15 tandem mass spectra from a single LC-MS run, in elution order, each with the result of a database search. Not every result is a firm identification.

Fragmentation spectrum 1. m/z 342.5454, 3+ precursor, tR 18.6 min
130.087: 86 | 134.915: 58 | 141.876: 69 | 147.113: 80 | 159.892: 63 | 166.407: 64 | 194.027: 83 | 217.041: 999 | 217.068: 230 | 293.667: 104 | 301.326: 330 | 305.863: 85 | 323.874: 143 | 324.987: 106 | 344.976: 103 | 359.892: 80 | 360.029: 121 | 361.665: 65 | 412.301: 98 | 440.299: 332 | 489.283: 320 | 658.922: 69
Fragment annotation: 293.667: y(5)++; 412.301: a(4); 440.299: b(4); 489.283: y(4)
Ranking:
1) GIRLPNISR - 50%
2) other - 50%

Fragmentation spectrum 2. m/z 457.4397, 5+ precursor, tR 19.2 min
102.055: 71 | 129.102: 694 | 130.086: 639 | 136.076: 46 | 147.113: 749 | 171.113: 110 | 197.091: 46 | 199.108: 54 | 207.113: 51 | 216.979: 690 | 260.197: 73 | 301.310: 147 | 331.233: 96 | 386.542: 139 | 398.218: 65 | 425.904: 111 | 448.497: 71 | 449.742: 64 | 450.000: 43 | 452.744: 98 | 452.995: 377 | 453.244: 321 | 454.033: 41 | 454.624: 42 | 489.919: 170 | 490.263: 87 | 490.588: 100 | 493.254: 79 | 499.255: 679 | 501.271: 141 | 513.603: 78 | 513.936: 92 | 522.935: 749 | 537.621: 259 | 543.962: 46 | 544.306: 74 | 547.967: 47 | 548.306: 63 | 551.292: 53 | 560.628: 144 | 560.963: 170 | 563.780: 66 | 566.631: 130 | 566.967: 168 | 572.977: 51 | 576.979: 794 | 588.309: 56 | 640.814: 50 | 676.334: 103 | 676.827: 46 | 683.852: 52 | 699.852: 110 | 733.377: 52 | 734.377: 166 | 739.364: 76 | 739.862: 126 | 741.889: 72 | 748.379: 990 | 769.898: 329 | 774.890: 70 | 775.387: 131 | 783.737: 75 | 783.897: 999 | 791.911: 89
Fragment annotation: no ion series assigned
Ranking: no peptide assigned

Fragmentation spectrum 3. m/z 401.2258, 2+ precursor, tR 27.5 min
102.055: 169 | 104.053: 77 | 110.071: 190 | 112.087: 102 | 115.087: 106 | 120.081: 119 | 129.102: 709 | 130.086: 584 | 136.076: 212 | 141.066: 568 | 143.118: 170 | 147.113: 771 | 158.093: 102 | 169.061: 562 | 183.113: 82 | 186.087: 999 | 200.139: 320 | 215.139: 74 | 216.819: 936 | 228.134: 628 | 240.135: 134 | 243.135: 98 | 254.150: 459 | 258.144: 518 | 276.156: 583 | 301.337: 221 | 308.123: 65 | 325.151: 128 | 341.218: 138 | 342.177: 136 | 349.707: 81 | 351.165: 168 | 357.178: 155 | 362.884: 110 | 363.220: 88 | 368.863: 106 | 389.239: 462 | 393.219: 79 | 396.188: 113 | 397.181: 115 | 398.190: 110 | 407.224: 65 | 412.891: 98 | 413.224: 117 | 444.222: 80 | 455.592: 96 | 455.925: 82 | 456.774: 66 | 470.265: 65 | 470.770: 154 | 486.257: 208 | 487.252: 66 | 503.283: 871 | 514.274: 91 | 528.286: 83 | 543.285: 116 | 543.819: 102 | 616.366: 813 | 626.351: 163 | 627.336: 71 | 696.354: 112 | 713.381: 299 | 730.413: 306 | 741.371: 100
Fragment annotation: 102.055: Imm-E; 129.102: y(1)-H2O; 130.086: y(1)-NH3; 147.113: y(1); 158.093: a(2); 169.061: b(2)-NH3; 186.087: b(2); 200.139: int NI-CO; 215.139: int IE-CO; 228.134: int NI; 243.135: int IE; 258.144: y(2)-H2O; 276.156: y(2); 341.218: int INI; 342.177: int NIN; 357.178: int NIE; 389.239: y(3); 396.188: b(4)-NH3; 470.265: int INIE; 486.257: y(4)-NH3; 503.283: y(4); 616.366: y(5); 713.381: y(6)-NH3; 730.413: y(6)
Ranking:
1) ANINIEK - 98%
PTMs: none | Calculated monoisotopic mass: 800.4392 Da | Explained intensity: 61% | Backbone bonds with an ion: 6 of 6 | Protein: Ras-related protein Rab-10 (Rab10, P61027) | Residues: 155-161

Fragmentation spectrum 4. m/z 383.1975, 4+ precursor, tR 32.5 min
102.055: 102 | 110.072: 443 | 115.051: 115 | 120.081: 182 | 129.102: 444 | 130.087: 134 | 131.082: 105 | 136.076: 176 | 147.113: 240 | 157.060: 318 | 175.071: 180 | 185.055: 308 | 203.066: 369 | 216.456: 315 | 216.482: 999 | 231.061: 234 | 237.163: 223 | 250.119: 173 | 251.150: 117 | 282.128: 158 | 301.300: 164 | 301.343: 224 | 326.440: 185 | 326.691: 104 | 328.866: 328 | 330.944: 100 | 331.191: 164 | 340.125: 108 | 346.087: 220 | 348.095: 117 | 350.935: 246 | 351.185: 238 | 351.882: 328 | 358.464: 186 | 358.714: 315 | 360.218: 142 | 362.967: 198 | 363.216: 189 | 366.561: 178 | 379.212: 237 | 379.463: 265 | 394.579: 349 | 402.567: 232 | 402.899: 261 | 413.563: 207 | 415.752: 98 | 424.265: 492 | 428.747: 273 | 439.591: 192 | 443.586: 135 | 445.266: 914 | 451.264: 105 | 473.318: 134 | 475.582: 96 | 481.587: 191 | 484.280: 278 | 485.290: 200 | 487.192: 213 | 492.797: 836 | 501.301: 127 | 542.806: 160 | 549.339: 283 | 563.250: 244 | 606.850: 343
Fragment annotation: 110.072: Imm-H; 120.081: Imm-F; 129.102: y(1)-H2O; 130.087: y(1)-NH3; 147.113: y(1); 175.071: a(2); 185.055: b(2)-H2O; 203.066: b(2); 328.866: y(7)+++; 346.087: int DDD; 366.561: y(8)+++; 415.752: y(6)-NH3++; 424.265: y(6)++; 481.587: y(11)+++; 484.280: y(7)-NH3++; 492.797: y(7)++; 549.339: y(8)++; 606.850: y(9)++
Ranking:
1) SDDDIHLQFRRK - 75%
2) other - 25%

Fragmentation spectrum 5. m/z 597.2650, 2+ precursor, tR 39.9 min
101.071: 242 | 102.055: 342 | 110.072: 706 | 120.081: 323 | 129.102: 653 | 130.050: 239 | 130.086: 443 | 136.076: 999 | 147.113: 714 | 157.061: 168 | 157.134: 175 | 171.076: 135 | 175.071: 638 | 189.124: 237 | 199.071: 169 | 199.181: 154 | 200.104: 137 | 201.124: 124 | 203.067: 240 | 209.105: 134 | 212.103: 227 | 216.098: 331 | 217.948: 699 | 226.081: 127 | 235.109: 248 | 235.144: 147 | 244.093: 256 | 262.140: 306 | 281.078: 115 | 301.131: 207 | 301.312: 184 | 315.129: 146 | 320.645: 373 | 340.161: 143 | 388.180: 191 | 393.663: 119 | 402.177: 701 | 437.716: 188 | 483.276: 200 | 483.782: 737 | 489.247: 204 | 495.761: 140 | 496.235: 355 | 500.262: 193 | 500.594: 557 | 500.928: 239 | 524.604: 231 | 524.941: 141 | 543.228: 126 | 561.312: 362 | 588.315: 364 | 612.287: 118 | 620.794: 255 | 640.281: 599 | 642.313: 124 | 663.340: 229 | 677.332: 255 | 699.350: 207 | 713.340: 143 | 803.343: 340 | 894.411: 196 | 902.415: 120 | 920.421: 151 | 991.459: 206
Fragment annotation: 101.071: Imm-Q; 110.072: Imm-H; 136.076: Imm-Y; 175.071: a(2); 189.124: y(2); 203.067: b(2); 340.161: int PNQ; 489.247: y(4); 496.235: y(8)++; 543.228: int NQYH; 640.281: int PNQYH; 803.343: int PNQYHY; 894.411: y(7); 991.459: y(8)
Ranking:
1) DSPNQYHYVA - 55%
2) other - 45%

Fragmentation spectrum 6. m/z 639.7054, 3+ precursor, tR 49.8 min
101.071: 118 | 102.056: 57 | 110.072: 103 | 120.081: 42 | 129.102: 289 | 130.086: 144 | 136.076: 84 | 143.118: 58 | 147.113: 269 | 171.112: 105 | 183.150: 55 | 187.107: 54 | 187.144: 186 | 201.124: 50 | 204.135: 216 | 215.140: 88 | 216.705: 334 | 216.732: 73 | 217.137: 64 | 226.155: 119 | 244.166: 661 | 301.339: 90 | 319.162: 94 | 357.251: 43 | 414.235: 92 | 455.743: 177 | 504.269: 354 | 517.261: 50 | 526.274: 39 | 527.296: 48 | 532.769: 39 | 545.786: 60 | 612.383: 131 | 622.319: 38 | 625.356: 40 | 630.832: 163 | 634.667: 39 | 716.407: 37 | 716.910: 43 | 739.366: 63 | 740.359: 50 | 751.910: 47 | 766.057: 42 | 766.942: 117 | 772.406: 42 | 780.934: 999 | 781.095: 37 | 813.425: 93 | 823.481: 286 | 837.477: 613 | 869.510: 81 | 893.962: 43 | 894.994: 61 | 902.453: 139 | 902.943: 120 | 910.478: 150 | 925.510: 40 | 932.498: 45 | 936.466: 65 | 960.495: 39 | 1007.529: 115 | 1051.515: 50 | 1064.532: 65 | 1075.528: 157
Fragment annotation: 101.071: Imm-Q; 102.056: Imm-E; 129.102: y(1)-H2O; 130.086: y(1)-NH3; 143.118: a(2); 147.113: y(1); 171.112: b(2); 226.155: y(2)-H2O; 244.166: y(2); 357.251: y(3); 612.383: b(6); 716.407: b(14)++; 716.910: b(14)++ isotope; 780.934: b(15)++; 837.477: b(16)++
Ranking:
1) LGQVTLRNPRAAPGELPK - 85%
2) other - 15%
PTMs: none | Calculated monoisotopic mass: 1916.0956 Da | Explained intensity: 44% | Backbone bonds with an ion: 6 of 17 | Protein: Kinesin-like protein KIF3C (Kif3c, O35066) | Residues: 39-56

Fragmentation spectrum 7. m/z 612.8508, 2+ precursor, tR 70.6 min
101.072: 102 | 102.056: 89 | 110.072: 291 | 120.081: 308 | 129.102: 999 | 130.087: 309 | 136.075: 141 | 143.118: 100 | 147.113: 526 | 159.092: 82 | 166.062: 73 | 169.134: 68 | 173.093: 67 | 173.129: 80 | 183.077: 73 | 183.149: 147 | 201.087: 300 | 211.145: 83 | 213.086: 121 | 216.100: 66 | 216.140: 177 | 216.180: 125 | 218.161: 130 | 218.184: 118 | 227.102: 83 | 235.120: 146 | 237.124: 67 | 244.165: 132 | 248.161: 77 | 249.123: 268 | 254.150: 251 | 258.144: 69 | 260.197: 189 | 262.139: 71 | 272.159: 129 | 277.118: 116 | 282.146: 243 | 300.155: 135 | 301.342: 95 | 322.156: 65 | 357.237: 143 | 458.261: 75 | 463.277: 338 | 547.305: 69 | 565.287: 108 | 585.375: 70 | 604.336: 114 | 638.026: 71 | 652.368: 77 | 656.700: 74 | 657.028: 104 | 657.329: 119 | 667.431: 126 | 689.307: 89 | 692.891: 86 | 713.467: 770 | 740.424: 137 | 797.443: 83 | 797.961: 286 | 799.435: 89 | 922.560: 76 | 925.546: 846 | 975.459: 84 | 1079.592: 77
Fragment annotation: 129.102: y(1)-H2O; 130.087: y(1)-NH3; 147.113: y(1); 173.093: a(2); 183.077: b(2)-H2O; 201.087: b(2); 248.161: y(2); 272.159: a(3); 282.146: b(3)-H2O; 300.155: b(3); 357.237: y(6)++; 463.277: y(8)++; 604.336: precursor-NH3++; 713.467: y(6); 925.546: y(8)
Ranking:
1) (+42.01)-GTVPDPLRVTK - 85%
2) other - 15%
PTMs: acetylation on the N-terminus | Calculated monoisotopic mass: 1223.6874 Da | Explained intensity: 47% | Backbone bonds with an ion: 5 of 10 | Protein: G protein-regulated inducer of neurite outgrowth 3 (Gprin3, Q8BWS5) | Residues: 2-12

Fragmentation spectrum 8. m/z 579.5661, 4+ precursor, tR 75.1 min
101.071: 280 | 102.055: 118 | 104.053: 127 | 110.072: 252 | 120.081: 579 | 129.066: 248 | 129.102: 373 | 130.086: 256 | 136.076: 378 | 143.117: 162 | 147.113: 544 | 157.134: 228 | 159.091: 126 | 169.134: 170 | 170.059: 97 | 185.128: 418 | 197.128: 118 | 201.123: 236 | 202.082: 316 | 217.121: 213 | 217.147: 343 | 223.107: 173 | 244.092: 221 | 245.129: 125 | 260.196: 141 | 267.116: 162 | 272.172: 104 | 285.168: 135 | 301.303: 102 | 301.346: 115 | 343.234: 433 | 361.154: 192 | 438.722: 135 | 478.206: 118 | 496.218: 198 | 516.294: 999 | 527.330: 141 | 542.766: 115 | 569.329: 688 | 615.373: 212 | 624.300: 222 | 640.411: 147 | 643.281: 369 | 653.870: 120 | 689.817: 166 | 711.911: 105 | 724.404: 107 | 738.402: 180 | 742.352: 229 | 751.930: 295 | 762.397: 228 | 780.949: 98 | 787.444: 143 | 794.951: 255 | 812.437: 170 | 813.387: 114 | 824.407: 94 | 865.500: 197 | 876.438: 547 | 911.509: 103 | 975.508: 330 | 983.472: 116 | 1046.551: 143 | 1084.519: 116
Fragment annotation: no ion series assigned
Ranking: unidentified

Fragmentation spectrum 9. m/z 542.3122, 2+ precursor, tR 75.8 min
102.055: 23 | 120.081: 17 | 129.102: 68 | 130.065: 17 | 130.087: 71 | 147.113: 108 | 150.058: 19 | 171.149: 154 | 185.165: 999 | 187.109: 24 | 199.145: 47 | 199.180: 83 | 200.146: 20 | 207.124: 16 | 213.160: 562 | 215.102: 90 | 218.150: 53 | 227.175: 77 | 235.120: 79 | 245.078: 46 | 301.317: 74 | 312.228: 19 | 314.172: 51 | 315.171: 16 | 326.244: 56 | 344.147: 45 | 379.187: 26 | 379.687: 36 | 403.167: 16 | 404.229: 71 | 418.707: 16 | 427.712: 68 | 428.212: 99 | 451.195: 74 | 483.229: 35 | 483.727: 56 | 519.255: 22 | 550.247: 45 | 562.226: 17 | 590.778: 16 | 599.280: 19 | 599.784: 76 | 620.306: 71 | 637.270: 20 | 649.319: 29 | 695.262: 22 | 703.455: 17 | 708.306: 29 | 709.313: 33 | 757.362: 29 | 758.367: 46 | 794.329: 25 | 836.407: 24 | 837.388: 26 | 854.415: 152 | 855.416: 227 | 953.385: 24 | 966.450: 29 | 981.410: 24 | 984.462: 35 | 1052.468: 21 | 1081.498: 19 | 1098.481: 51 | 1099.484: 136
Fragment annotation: no ion series assigned
Ranking: no peptide assigned
Seems to contain ions of: VLLVVDEPHTDWAK, 3+, precursor 541.29. Ions: 147.113: y(1); 213.160: b(2); 218.150: y(2); 326.244: b(3); 404.229: y(3); 519.255: y(4); 620.306: y(5); 757.362: y(6); 854.415: y(7); 1098.481: y(9)

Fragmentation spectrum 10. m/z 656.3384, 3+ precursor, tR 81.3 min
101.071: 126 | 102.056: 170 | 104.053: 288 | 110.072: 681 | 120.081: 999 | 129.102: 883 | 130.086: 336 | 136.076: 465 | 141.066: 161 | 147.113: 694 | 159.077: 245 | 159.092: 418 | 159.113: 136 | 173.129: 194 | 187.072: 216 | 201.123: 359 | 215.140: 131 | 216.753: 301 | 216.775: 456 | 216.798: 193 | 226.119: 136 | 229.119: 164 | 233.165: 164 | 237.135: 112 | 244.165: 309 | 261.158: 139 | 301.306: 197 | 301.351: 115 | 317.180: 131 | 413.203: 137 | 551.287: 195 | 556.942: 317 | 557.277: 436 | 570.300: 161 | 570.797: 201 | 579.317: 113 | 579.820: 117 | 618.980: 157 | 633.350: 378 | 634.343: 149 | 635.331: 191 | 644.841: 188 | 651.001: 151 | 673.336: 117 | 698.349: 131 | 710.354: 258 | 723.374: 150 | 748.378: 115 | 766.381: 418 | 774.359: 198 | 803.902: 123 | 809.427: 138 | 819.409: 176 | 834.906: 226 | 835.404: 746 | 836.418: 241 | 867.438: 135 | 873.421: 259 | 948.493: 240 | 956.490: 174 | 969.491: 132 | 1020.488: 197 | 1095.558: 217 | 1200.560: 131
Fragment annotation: no ion series assigned
Ranking: no reliable match

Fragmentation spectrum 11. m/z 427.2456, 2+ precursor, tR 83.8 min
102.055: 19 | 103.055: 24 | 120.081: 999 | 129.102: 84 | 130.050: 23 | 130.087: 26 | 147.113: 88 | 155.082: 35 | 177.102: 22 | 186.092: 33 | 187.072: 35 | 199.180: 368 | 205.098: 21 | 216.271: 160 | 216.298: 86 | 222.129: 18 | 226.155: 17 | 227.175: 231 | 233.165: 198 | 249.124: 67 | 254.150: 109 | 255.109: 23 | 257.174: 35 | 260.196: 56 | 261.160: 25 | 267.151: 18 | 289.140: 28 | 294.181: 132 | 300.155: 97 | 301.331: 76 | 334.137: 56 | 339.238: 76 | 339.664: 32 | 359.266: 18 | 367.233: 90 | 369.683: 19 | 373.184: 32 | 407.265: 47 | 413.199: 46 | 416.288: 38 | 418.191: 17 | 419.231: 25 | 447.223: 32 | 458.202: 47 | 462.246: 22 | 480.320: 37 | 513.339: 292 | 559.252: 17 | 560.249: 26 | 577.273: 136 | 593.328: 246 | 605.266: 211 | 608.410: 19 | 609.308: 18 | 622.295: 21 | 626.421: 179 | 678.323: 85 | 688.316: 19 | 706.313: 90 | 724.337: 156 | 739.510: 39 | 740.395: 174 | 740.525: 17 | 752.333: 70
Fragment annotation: 102.055: Imm-E; 120.081: Imm-F; 129.102: y(1)-H2O; 130.087: y(1)-NH3; 147.113: y(1); 233.165: a(2); 261.160: b(2); 294.181: y(2); 300.155: int GEL; 334.137: int FGE; 407.265: y(3); 419.231: a(4); 447.223: b(4); 593.328: y(5); 740.395: y(6)
Ranking:
1) LFGELFK - 70%
2) other - 30%

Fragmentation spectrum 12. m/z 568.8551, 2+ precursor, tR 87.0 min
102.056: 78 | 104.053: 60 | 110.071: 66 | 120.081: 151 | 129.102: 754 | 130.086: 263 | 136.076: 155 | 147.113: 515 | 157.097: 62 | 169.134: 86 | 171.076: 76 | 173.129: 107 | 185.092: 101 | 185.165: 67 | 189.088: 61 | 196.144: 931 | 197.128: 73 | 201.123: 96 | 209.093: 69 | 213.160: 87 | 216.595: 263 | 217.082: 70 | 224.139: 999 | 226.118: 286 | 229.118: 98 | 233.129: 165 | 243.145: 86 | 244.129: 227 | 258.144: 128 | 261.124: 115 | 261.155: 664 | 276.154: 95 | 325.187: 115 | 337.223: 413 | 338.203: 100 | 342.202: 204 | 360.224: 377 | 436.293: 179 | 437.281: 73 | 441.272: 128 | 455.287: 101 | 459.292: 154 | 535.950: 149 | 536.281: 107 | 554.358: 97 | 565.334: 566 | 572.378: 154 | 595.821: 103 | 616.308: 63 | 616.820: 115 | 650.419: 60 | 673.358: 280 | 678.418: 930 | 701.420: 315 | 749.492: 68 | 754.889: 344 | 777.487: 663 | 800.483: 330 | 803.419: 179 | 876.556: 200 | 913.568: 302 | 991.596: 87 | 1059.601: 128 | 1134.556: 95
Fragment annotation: no ion series assigned
Ranking: unassigned

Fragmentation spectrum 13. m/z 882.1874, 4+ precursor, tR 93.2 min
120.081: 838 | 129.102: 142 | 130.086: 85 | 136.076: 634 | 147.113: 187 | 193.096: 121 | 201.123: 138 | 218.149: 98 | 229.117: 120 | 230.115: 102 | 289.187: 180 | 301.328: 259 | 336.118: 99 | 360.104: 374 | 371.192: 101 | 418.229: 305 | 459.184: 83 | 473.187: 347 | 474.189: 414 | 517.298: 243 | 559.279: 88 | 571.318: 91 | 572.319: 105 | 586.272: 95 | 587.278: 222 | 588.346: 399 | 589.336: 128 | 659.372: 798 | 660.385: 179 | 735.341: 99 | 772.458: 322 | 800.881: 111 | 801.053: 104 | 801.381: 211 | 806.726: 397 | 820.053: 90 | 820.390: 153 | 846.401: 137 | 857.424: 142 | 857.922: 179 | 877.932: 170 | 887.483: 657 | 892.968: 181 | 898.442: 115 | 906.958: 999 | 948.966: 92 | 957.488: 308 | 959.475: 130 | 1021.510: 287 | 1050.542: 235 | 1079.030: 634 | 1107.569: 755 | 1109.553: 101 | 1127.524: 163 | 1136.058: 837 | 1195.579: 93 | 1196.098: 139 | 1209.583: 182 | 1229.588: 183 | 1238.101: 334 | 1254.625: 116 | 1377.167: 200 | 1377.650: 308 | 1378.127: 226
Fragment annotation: no ion series assigned
Ranking: unknown

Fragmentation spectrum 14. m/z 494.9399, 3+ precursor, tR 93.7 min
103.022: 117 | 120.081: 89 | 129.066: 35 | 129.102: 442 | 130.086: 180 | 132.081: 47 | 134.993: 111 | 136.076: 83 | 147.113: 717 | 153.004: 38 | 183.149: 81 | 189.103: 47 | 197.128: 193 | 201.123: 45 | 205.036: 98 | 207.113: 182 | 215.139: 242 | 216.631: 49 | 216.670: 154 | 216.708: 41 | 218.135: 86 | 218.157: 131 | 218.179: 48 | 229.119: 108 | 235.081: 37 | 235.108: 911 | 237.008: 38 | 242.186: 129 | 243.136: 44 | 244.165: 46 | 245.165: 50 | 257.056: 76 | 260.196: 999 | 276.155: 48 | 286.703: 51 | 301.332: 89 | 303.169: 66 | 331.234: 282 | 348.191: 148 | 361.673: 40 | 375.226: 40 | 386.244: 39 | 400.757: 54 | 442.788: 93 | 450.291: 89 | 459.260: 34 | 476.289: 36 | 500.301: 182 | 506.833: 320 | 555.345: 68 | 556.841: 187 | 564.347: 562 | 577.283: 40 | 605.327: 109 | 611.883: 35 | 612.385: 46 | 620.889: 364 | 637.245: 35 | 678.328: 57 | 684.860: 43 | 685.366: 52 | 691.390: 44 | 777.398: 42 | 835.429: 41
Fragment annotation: no ion series assigned
Ranking: no reliable match

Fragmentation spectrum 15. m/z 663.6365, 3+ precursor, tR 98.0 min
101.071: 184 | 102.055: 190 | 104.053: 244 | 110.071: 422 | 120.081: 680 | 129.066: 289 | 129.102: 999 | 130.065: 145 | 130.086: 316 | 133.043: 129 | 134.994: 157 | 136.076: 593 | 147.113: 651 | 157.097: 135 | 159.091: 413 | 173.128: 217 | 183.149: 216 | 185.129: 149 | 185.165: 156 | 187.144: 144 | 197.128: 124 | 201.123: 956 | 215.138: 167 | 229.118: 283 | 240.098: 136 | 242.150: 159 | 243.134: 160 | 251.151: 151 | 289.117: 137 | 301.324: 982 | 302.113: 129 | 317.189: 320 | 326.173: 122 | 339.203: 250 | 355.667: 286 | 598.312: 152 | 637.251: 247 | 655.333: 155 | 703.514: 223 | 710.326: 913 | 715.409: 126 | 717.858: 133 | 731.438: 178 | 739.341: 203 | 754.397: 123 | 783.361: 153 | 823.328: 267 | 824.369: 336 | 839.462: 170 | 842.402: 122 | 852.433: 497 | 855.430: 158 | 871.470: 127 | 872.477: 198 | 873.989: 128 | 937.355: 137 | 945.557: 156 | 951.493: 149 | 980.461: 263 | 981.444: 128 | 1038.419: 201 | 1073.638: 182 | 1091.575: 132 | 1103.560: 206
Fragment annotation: no ion series assigned
Ranking: no reliable match

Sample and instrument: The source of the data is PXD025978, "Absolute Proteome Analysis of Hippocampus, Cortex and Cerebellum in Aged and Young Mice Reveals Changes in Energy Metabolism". Taxon: Mus musculus. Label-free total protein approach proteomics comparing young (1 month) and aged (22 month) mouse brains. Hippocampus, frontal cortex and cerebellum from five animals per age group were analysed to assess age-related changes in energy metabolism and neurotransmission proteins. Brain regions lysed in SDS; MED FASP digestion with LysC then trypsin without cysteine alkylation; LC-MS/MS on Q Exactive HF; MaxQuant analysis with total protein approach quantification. The protease here was trypsin. Instrument: Q Exactive HF, HCD.